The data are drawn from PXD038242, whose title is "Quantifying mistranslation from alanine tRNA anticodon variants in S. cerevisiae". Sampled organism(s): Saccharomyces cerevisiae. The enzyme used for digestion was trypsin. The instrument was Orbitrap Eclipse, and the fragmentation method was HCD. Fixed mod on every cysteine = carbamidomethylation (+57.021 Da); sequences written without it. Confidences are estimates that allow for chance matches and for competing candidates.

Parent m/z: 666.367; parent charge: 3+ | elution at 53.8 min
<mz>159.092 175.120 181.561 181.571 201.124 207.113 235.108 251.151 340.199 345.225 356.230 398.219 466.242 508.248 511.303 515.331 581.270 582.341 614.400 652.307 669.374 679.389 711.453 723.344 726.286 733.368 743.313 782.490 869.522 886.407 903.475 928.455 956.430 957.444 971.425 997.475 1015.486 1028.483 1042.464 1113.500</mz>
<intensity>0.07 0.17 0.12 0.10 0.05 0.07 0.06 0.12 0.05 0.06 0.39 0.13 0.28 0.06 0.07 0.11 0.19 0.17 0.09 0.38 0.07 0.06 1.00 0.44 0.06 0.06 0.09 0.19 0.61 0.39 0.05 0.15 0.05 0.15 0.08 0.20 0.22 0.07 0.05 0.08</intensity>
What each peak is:
- y5, 711.453
- y7, 869.522
- y5^2+, 356.230
- b10, 1015.486
- b10-18, 997.475
- y6, 782.490
- b5, 582.341
- y1, 175.120
- b9, 928.455
- b3, 398.219
- b2, 251.151
- y3, 515.331
- y4, 614.400
- b4, 511.303
- b6, 669.374
- b10^2+, 508.248
- y2, 345.225
- b17-17^2+, 903.475
- SI internal, 201.124
Suggested sequence: LHFLASSGDSISAPVK(+42.01)K(+42.01)R
Certainty: 90%
Other contenders: none found
Modified residues: acetylation on K16 and acetylation on K17
Elemental formula: C89H145N25O27
Matched intensity: 58%
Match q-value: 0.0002
Protein: Mitochondrial inner membrane i-AAA protease supercomplex subunit MGR1 (MGR1, P25573)
Protein positions: 321-338
Order not fixed by the main ion series: L1-H2, S7-D9